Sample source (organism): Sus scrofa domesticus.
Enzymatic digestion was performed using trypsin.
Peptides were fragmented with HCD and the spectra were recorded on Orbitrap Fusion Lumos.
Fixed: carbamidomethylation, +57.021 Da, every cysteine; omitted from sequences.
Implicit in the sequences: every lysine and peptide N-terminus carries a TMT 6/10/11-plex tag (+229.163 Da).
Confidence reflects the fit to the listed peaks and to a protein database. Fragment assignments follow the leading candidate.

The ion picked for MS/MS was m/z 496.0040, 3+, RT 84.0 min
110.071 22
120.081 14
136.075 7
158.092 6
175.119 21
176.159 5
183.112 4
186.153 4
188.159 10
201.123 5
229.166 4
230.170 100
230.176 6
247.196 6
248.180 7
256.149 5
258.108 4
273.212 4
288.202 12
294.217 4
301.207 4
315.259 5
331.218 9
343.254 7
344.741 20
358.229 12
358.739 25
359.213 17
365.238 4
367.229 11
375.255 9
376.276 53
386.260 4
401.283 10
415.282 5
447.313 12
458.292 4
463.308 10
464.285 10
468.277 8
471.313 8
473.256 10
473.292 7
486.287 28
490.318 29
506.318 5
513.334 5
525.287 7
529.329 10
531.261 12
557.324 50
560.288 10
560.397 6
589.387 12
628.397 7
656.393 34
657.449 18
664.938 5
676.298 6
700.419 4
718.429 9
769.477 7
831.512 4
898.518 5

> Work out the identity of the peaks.
m/z 230.170: cleaved tag
m/z 294.217: b1 2+
m/z 358.739: b2 2+
m/z 376.276: y1
m/z 415.282: b3 2+
m/z 447.313: y2
m/z 560.397: y3
m/z 657.449: y4

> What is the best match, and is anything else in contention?
KEIPLAK (prob. 95%)

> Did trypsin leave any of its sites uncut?
1, namely after K1.